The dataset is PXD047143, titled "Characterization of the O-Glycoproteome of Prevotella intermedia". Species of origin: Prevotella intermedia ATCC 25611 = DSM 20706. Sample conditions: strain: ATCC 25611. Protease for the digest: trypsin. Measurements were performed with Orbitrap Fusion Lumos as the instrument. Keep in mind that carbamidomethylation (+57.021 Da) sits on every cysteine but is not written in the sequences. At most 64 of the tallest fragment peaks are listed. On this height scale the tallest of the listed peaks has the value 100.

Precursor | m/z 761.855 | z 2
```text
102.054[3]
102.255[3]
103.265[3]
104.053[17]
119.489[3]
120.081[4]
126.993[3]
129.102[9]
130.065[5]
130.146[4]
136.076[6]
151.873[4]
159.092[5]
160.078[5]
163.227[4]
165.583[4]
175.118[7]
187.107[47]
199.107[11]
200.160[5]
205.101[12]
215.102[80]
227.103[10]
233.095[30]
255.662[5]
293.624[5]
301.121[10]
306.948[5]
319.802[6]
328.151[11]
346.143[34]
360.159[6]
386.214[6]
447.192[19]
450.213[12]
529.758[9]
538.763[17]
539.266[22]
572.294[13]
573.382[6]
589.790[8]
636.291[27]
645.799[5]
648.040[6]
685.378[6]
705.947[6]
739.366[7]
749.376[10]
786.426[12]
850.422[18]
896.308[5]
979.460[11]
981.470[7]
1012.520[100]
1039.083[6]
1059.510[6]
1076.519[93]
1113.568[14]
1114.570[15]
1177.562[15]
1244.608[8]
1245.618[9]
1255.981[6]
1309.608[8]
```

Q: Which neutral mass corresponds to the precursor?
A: 1521.695 Da, which is the difference m/z − 1.00728 multiplied by 2.

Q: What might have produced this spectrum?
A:
#1 DVMTPETLWAM[+15.9949]GR (0.99)

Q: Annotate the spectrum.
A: 102.05 [immonium E], 104.05 [immonium M], 159.09 [immonium W], 175.12 [y1+], 187.11 [a2+], 199.11 [internal-TP], 205.10 [internal-MT-CO], 215.10 [b2+], 227.10 [internal-PE], 233.10 [internal-MT], 328.15 [internal-TPE], 346.14 [b3+], 386.21 [y4-CH4SO+], 447.19 [b4+], 450.21 [y4+], 529.76 [y9-H2O++], 538.76 [y9++], 539.27 [y9++ isotope], 572.29 [y5-CH4SO+], 636.29 [y5+], 645.80 [y11-H2O++], 685.38 [y6-CH4SO+], 749.38 [y6+], 786.43 [y7-CH4SO+], 850.42 [y7+], 979.46 [y8+], 1012.52 [y9-CH4SO+], 1076.52 [y9+], 1113.57 [y10-CH4SO+], 1114.57 [y10-CH4SO+ isotope], 1177.56 [y10+], 1244.61 [y11-CH4SO+], 1245.62 [y11-CH4SO+ isotope]

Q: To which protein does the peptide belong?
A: Prolyl oligopeptidase family protein (PI172_0902, A0AAD1F6W9), residues 38 to 50 (not unique: other genes encoding it, 13).